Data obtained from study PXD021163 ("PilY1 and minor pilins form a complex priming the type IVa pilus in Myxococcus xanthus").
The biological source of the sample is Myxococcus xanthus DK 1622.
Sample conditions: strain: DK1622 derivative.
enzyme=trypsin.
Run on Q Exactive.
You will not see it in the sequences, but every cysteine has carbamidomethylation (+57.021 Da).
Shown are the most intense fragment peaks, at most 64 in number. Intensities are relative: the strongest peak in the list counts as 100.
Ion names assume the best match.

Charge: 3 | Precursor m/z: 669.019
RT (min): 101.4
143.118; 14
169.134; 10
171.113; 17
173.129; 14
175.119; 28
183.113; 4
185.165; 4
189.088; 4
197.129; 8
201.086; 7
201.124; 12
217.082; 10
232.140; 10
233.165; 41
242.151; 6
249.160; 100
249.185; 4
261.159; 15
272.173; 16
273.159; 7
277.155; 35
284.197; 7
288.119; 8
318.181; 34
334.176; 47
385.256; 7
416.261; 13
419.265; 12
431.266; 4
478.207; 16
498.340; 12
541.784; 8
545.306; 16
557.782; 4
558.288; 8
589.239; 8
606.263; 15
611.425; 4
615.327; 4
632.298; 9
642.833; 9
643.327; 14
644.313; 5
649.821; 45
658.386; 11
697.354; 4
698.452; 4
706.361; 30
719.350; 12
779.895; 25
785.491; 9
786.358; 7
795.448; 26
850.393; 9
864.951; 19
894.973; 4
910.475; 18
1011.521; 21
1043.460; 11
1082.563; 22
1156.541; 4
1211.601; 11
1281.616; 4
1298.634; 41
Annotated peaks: a2 at 249.160 | b3 at 334.176 | y12 2+ at 649.821 | int. LF-CO at 233.165 | y12 at 1298.634 | b2 at 277.155 | int. GLF at 318.181 | y13 2+ at 706.361 | y1 at 175.119 | y7 at 795.448 | y14 2+ at 779.895 | y10 at 1082.563 | y9 at 1011.521 | y16 2+ at 864.951 | y8 at 910.475 | int. LG at 171.113 | y5 at 545.306 | int. LF at 261.159 | int. LG-CO at 143.118 | int. IS-CO at 173.129 | y4 at 416.261 | int. IS at 201.124 | y6 at 658.386 | y11 at 1211.601 | y2 at 232.140 | int. SE at 217.082 | int. SEA at 288.119 | y10 2+ at 541.784 | y5 2+ at 273.159 | int. LGL at 284.197 | int. EA at 201.086 | int. ALG at 242.151 | y12-NH3 at 1281.616 | int. LGLF at 431.266 | int. IS-H2O at 183.113 | y13-H2O 2+ at 697.354 | int. SE-CO at 189.088
Suggested sequence: YLGLFISEATDHLEALGR
Confidence in the match: almost certain, 99%
Mods: none
Calculated mass: 2004.0316 Da
Intensity explained: 76%
Backbone bonds with an ion: 15 of 17
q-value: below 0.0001
Source protein: Chemotaxis protein CheA (difE, Q1CXR4)
Protein positions: 8-25
Organism: Myxococcus xanthus
Measured neutral mass: 2004.035 Da
Order not shown by the fragments: Y1-L2, A15-L16